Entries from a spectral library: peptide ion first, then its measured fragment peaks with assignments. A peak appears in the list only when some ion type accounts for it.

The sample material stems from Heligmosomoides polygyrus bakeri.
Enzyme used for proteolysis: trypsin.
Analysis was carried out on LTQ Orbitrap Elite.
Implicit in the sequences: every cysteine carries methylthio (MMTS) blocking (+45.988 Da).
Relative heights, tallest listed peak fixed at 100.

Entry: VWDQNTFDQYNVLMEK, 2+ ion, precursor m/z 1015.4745
129.101 25 y1-18
136.074 12 Y immonium
147.112 26 y1
216.097 6 int NT
244.092 20 int DQ
258.162 56 a2
276.156 50 y2
286.155 87 b2
302.112 20 int WD
358.133 10 int DQN
401.183 57 b3
407.195 80 y3
430.171 18 int WDQ
520.280 91 y4
529.242 16 b4
619.347 24 y5
626.253 16 b5-17
643.280 19 b5
733.392 42 y6
744.333 18 b6
896.451 50 y7
1024.514 48 y8
1139.540 100 y9
1286.608 98 y10
1387.658 84 y11
1501.706 66 y12
Probability: 99%

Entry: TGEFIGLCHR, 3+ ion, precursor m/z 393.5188
102.054 4 E immonium
110.070 6 H immonium
120.080 31 F immonium
131.081 11 a2
141.065 5 b2-18
159.076 22 b2
175.118 10 y1
187.071 11 int GE
288.122 12 b3
316.145 8 y5^2
334.142 18 int GEF
372.685 10 y6^2
446.220 10 y7^2
461.175 29 y3
574.260 12 y4
631.280 100 y5
744.365 26 y6
891.430 9 y7
Probability: 99%

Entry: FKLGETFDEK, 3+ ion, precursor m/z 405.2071
102.056 7 E immonium
120.080 100 F immonium
171.115 5 int LG
217.082 2 int DE-28
245.077 3 int DE
258.145 33 y2-18
269.633 9 y4^2
276.153 34 y2
300.155 5 int LGE
320.154 5 y5^2
329.682 3 b6-18^2
391.182 43 y3
428.250 8 int KLGE
446.274 3 b4
524.769 11 y9-18^2
533.776 11 y9^2
538.251 39 y4
575.319 7 b5
621.285 3 y5-18
639.298 15 y5
658.356 5 b6-18
676.367 5 b6
807.352 8 y7-18
825.363 10 y7
Probability: 99%

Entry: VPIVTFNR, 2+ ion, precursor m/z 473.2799
120.080 2 F immonium
169.133 15 a2
175.118 3 y1
183.149 45 int PI-28
197.128 22 b2
211.144 32 int PI
289.162 2 y2
310.210 16 b3
381.287 2 a4
409.280 2 b4
411.259 1 int PIVT
423.745 96 y7^2
436.231 8 y3
520.251 1 y4-17
537.278 45 y4
636.346 100 y5
749.430 57 y6
846.483 25 y7
Probability: 99%

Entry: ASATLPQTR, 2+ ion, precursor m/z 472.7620
131.081 9 a2
141.065 4 b2-18
159.076 12 b2
175.119 4 y1
212.104 14 b3-18
251.138 10 y4^2
276.168 1 y2
307.685 3 y5^2
313.152 15 b4-18
331.163 8 b4
349.203 2 y6-18^2
384.722 4 y7-18^2
404.227 2 y3
416.253 3 a5
426.235 5 b5-18
428.238 4 y8-18^2
444.240 2 b5
501.278 100 y4
614.363 20 y5
715.411 36 y6
768.437 2 y7-18
786.448 19 y7
873.482 3 y8
Probability: 99%